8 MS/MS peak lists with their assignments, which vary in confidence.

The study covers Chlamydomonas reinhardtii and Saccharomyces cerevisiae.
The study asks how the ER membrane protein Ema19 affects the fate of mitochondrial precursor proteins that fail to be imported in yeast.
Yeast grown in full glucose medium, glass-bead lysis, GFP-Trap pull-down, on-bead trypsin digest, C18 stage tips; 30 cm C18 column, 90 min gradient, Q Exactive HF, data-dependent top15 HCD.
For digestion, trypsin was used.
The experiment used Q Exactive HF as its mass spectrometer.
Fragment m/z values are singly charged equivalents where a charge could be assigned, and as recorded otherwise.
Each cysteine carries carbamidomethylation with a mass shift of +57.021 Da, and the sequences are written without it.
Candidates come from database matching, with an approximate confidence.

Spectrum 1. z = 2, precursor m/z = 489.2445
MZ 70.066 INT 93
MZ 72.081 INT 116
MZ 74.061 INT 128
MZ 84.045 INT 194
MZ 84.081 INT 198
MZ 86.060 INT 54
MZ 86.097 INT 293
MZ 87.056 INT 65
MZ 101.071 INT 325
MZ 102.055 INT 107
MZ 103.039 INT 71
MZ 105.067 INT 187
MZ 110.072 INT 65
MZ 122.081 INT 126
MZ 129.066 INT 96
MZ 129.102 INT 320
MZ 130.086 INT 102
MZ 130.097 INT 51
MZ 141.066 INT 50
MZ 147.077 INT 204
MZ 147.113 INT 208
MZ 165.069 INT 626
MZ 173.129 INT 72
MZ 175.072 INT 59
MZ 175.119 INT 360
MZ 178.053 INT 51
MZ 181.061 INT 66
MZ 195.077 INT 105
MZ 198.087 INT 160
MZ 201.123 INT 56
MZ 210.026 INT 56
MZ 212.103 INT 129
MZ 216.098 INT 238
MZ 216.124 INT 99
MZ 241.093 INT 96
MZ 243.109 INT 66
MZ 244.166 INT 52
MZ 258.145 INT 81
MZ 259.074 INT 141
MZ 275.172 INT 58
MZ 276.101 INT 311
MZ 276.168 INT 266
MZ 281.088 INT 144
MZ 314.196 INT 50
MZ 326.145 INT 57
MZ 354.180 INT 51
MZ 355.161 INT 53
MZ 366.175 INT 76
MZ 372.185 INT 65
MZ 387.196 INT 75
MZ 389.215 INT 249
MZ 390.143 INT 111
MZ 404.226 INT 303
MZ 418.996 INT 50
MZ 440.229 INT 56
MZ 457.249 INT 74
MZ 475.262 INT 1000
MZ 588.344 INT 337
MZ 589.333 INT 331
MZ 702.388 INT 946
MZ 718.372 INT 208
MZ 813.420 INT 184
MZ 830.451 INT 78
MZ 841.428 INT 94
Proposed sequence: M(ox)QNIAQTR - secure, 99%
PTMs: oxidation on M1
Bonds covered: 7 of 7
Fragment matches: 74.061 -> imm(T), 84.045 -> imm(Q-NH3), 86.097 -> imm(L/I), 87.056 -> imm(N), 101.071 -> imm(Q), 175.119 -> y1, 212.103 -> b2-CH4SO, 243.109 -> internal-QN, 259.074 -> b2-NH3, 276.101 -> b2, 276.168 -> y2, 326.145 -> b3-CH4SO, 387.196 -> y3-NH3, 390.143 -> b3, 404.226 -> y3, 457.249 -> y4-H2O, 475.262 -> y4, 588.344 -> y5, 702.388 -> y6, 813.420 -> y7-NH3, 830.451 -> y7

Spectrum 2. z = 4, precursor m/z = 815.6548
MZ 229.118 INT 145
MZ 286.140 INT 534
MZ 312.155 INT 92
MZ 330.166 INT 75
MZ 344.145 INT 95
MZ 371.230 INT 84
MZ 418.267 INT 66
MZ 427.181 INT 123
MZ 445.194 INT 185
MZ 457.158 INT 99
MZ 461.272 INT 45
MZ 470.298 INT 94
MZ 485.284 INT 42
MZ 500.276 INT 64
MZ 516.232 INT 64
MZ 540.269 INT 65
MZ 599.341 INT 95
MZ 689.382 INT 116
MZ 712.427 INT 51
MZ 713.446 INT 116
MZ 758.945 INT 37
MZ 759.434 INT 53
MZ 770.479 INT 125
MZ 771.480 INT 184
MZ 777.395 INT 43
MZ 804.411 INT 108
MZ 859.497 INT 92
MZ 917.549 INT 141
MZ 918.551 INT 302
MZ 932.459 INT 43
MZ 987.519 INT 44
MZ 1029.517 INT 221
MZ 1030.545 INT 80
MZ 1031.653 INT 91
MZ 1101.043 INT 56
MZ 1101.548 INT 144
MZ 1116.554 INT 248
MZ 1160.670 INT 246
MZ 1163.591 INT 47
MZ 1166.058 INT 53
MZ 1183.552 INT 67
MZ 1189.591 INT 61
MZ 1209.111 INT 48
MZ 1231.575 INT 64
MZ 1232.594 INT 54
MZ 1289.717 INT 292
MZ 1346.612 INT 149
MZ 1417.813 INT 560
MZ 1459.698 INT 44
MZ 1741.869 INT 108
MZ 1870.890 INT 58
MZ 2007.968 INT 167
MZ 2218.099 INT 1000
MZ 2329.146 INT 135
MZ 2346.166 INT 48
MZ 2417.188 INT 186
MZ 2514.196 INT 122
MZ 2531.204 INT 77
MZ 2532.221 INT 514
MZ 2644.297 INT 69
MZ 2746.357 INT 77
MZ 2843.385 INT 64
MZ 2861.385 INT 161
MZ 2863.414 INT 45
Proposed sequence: AVDIDTIDAQPLHEGPKIDDSPQDEVNSIK - secure, 99%
PTMs: none
Bonds covered: 19 of 29
Fragment matches: 229.118 -> internal-DI, 286.140 -> b3, 312.155 -> internal-IDT-H2O, 330.166 -> internal-IDT, 344.145 -> internal-DID, 445.194 -> internal-DIDT, 461.272 -> y4, 689.382 -> y6, 804.411 -> y7, 932.459 -> y8, 1029.517 -> y9, 1101.043 -> y20-NH3++, 1101.548 -> y20-NH3++ iso1, 1116.554 -> y10, 1209.111 -> y22++, 1231.575 -> y11, 1346.612 -> y12, 1459.698 -> y13, 1741.869 -> y16, 1870.890 -> y17, 2007.968 -> y18, 2218.099 -> y20, 2329.146 -> y21-NH3, 2346.166 -> y21, 2417.188 -> y22, 2514.196 -> y23-H2O, 2532.221 -> y23, 2746.357 -> y25, 2843.385 -> y26-H2O, 2861.385 -> y26

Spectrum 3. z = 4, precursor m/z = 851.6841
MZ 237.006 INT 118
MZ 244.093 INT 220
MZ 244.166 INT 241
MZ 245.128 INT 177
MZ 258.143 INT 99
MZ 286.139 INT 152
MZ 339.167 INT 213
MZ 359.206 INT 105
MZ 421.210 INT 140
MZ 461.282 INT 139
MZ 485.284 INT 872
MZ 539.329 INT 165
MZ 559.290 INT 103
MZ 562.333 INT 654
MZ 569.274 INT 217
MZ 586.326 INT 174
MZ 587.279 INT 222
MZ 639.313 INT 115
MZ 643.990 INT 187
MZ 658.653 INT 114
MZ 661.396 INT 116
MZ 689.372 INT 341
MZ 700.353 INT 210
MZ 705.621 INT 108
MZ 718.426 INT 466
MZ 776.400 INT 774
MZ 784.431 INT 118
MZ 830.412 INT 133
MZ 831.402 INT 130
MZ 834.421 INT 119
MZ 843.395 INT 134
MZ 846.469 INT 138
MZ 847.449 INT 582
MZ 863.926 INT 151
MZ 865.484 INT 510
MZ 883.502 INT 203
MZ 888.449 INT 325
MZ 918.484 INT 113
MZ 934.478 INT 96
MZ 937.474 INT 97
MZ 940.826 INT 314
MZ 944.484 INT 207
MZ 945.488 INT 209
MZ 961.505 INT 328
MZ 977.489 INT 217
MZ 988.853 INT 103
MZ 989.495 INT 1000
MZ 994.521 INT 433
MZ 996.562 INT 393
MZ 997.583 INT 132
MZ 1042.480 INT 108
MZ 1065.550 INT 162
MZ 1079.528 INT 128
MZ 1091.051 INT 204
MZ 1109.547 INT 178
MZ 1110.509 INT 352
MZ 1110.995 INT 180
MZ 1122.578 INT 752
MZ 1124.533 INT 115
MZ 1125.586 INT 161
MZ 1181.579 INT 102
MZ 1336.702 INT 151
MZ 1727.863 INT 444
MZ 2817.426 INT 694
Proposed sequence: VGEGPFPTEQLNENGEKLQTIGAEFGVTTGRK - probable, 90%
PTMs: none
Bonds covered: 13 of 31
Fragment matches: 244.093 -> internal-GEG, 258.143 -> a3, 286.139 -> b3, 461.282 -> y4, 562.333 -> y5, 569.274 -> b6-H2O, 587.279 -> b6, 661.396 -> y6, 718.426 -> y7, 865.484 -> y8, 977.489 -> y9-NH3, 988.853 -> y27+++, 994.521 -> y9, 1042.480 -> b10, 1065.550 -> y10, 1122.578 -> y11, 1336.702 -> y13, 2817.426 -> y26

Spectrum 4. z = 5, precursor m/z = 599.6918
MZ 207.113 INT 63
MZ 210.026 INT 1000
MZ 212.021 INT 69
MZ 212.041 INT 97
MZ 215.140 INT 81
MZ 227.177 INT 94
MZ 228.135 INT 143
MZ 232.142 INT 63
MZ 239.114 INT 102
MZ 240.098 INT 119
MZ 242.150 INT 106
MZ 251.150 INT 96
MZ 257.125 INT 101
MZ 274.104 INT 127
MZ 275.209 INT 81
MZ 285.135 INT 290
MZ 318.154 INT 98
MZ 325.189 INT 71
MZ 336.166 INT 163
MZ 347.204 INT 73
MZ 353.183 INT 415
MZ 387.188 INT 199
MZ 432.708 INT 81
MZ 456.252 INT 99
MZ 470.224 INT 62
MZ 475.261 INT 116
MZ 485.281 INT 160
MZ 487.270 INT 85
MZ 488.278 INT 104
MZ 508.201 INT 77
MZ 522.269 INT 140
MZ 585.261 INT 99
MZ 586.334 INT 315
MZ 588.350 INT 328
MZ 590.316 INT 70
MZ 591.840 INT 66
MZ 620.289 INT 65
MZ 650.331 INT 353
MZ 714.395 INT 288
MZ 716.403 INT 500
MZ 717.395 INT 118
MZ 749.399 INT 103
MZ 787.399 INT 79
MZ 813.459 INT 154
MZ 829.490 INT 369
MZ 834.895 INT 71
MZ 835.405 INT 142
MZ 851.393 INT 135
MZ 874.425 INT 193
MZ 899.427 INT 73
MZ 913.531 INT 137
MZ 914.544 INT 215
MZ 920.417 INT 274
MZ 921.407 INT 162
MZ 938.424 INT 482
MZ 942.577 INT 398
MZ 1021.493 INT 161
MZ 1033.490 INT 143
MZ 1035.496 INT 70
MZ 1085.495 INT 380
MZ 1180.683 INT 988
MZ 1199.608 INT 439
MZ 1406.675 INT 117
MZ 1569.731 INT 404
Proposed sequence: IPTHPETEQPKGFGYVQFSNM(ox)EDAKK - uncertain, 60%
Fragment matches: 275.209 -> y2, 590.316 -> y5, 787.399 -> y7-CH4SO, 851.393 -> y7, 874.425 -> y8-CH4SO, 920.417 -> y8-H2O, 921.407 -> y8-NH3, 938.424 -> y8, 1021.493 -> y9-CH4SO, 1033.490 -> b9, 1085.495 -> y9

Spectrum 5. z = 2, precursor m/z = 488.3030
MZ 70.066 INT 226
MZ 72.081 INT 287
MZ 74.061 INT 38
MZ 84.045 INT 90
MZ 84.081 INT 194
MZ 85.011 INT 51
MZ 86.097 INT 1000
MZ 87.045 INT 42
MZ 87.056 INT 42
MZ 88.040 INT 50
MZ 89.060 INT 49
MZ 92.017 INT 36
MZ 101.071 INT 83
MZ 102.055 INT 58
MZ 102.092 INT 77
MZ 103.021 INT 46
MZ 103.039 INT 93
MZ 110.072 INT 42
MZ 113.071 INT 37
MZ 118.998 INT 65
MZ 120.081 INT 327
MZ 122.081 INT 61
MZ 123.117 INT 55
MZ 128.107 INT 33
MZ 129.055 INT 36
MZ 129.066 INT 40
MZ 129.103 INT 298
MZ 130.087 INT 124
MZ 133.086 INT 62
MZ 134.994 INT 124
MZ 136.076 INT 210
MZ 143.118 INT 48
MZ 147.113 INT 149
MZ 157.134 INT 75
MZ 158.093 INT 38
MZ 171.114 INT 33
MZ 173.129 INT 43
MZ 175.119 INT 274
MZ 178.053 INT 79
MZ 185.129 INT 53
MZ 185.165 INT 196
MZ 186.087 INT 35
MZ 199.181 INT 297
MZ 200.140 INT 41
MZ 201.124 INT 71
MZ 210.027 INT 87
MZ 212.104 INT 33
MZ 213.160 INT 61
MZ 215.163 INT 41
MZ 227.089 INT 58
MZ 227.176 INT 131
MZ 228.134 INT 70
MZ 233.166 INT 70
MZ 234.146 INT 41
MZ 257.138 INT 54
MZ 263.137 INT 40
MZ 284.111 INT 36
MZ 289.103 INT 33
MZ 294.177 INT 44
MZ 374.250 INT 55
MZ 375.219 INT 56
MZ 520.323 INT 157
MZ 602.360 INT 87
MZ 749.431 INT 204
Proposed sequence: LLFLDAKR - favoured, 75%
Fragment matches: 84.081 -> imm(K-NH3), 86.097 -> imm(L/I), 88.040 -> imm(D), 120.081 -> imm(F), 158.093 -> y1-NH3, 175.119 -> y1, 199.181 -> a2, 227.176 -> b2, 374.250 -> b3, 375.219 -> y6++, 602.360 -> b5, 749.431 -> y6

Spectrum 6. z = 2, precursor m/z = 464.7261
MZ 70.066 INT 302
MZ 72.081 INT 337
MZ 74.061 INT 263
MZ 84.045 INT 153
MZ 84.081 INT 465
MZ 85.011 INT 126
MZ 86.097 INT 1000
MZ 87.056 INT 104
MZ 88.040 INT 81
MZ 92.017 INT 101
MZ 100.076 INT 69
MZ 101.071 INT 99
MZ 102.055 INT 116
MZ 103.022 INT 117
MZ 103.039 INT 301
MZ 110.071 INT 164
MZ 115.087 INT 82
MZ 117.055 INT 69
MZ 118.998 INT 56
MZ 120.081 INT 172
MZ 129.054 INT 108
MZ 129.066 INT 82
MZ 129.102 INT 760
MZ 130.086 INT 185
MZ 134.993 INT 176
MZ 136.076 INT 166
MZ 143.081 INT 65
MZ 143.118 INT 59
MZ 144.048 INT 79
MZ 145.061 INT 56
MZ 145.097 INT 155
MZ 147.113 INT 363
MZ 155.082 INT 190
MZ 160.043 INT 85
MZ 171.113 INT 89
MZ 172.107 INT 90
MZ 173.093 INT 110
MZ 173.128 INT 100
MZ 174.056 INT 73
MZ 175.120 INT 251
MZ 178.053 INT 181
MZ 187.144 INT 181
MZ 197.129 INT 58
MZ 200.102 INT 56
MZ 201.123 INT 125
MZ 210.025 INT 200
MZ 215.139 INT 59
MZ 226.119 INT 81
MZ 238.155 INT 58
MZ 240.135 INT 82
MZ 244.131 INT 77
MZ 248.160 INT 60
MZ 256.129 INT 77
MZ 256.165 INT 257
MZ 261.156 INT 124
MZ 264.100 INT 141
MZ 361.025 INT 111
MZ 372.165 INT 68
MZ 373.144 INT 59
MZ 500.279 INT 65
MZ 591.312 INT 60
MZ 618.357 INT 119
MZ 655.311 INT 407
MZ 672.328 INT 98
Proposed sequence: ATTPYM(ox)TK - probable, 95%
PTMs: oxidation on M6
Bonds covered: 4 of 7
Fragment matches: 70.066 -> imm(P), 74.061 -> imm(T), 84.081 -> imm(K-NH3), 129.102 -> y1-H2O, 130.086 -> y1-NH3, 136.076 -> imm(Y), 145.097 -> a2, 147.113 -> y1, 155.082 -> b2-H2O, 173.093 -> b2, 248.160 -> y2, 256.129 -> b3-H2O, 591.312 -> y5-CH4SO, 655.311 -> y5

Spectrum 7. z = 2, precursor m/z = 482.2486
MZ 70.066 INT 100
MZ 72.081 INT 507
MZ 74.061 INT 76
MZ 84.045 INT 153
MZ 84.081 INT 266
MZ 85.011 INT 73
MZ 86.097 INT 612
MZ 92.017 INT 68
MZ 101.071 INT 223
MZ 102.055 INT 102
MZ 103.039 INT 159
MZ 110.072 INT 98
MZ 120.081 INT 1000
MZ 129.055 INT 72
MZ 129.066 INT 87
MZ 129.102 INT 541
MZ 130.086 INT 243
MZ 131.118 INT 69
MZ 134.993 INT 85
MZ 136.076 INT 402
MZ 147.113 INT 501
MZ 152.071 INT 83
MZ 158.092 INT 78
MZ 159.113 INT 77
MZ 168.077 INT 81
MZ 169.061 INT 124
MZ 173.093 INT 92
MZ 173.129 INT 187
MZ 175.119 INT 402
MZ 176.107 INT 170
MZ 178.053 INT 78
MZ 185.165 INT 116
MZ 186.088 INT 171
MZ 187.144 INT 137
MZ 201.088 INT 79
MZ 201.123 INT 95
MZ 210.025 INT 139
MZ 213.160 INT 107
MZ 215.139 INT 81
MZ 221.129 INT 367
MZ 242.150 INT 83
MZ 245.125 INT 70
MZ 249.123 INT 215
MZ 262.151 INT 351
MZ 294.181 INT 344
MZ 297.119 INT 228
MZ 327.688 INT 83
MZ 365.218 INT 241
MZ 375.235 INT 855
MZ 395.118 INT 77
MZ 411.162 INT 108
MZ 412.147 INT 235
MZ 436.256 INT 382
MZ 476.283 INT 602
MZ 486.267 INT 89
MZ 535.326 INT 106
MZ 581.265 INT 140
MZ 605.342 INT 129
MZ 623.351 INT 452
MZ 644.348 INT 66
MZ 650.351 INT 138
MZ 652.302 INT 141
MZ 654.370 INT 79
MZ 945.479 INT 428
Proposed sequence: QGQDVAAFK - secure, 99%
PTMs: none
Bonds covered: 7 of 8
Fragment matches: 72.081 -> imm(V), 84.045 -> imm(Q-NH3), 84.081 -> imm(K-NH3), 101.071 -> a1, 120.081 -> imm(F), 129.102 -> y1-H2O, 130.086 -> y1-NH3, 147.113 -> y1, 158.092 -> a2, 168.077 -> b2-H2O, 169.061 -> b2-NH3, 186.088 -> b2, 242.150 -> internal-VAA, 294.181 -> y2, 297.119 -> b3-NH3, 365.218 -> y3, 411.162 -> b4-H2O, 412.147 -> b4-NH3, 436.256 -> y4, 535.326 -> y5, 581.265 -> b6-H2O, 650.351 -> y6, 652.302 -> b7-H2O

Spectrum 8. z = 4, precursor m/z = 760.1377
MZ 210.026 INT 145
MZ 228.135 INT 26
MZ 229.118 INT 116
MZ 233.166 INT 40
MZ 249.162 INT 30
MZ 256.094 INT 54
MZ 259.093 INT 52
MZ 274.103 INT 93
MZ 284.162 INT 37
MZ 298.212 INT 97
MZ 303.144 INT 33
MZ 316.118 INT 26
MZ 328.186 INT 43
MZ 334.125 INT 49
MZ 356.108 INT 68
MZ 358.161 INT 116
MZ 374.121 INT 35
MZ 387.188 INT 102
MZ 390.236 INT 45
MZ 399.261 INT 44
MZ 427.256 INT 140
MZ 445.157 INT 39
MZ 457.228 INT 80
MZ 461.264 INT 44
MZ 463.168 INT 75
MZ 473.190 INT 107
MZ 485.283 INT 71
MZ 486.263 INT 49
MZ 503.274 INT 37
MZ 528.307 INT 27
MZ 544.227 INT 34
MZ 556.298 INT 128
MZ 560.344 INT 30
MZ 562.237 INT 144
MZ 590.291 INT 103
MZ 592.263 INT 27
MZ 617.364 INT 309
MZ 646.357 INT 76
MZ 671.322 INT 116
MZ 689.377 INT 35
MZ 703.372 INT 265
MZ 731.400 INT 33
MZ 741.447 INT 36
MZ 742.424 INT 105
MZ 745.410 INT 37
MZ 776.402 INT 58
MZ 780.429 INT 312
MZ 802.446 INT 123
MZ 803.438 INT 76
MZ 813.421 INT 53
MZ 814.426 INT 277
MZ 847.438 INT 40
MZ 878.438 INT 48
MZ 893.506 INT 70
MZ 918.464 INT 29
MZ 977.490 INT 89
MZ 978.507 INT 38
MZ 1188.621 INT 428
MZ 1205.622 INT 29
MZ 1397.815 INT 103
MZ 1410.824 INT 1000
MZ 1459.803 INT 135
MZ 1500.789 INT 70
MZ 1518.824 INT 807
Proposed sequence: TTVQELKSESNSKPSPDGTSALYGVAGSVK - uncertain, 60%
Fragment matches: 284.162 -> b3-H2O, 390.236 -> y4, 560.344 -> y6, 617.364 -> y7, 780.429 -> y8, 893.506 -> y9